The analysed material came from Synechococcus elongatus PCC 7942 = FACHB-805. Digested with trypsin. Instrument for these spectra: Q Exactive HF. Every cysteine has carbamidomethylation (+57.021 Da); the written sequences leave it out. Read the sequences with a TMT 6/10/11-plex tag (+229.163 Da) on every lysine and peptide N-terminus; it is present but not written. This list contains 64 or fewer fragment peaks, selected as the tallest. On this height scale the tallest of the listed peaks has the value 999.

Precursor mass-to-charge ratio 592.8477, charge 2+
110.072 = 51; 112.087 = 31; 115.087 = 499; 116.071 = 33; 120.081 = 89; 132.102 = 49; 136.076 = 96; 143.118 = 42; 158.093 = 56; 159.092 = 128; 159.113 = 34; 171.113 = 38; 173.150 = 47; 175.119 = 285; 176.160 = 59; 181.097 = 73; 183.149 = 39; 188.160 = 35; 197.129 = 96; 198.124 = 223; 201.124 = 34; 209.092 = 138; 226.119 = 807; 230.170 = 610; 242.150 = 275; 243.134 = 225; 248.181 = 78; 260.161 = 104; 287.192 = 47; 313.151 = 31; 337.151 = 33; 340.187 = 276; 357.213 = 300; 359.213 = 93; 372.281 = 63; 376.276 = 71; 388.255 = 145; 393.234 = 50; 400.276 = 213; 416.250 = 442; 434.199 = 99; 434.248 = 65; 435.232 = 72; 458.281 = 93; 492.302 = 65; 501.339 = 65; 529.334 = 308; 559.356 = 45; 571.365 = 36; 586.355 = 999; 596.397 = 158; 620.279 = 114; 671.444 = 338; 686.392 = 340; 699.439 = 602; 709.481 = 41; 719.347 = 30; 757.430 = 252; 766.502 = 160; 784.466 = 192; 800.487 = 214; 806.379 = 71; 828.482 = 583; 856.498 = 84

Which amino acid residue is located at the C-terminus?
Leucine or isoleucine, L/I.

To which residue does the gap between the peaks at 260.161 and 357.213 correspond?
Observed difference: 97.052. Matching residue: proline (P). Residue mass: 97.053.

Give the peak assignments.
y1 132.102 | y2 260.161 | y3 357.213 | b1 416.250 | b2 529.334 | b3 586.355 | b4 699.439 | b5 828.482 | y2-H2O 242.150 | y2-NH3 243.134 | y3-NH3 340.187 | a1 388.255 | a2 501.339 | a4 671.444 | a5 800.487 | immonium W 159.092 | whole tag 230.170

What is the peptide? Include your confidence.
WLGLEPQL
Chance of being right: 99%
Alternatives: n/a
Probable second peptide in the scan: GIPVLGLLPQSALLR [z=3] - y1 175.119 | b2 400.276 | y5 559.356 | b4 596.397 | b5 709.481 | b6 766.502 | y7 784.466